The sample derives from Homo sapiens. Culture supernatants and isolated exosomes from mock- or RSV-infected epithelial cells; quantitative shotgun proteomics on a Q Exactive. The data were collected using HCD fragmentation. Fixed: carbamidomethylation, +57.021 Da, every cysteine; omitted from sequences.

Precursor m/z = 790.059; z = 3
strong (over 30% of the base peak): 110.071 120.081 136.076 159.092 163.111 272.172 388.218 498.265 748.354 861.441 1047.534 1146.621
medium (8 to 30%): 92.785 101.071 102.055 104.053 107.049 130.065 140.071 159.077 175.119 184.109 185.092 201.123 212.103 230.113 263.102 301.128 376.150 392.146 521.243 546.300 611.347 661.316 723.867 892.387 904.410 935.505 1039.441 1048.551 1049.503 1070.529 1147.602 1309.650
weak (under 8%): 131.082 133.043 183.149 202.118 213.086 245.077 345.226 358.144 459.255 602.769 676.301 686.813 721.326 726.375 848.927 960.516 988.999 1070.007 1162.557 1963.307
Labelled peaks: 175.119 is y1, 345.226 is y3, 546.300 is y5, 661.316 is y6, 748.354 is y7, 861.441 is y8, 960.516 is y9, 1047.534 is y10, 1146.621 is y11, 1309.650 is y12, 723.867 is y13++, 230.113 is b2, 212.103 is b2-H2O, 213.086 is b2-NH3, 376.150 is b3-NH3, 904.410 is b8-H2O, 521.243 is b9-H2O++, 602.769 is b10-H2O++, 101.071 is a1, 202.118 is a2, 201.123 is int(IS), 301.128 is int(HY), 104.053 is imm(M), 110.071 is imm(H), 136.076 is imm(Y)
Top hit: QTYMDGLLHYVSVISDNSGLR
Conf.: near certain
Not ruled out: none
Protein match: Laminin subunit alpha-3 (LAMA3, Q16787)
Position in protein: 2841-2861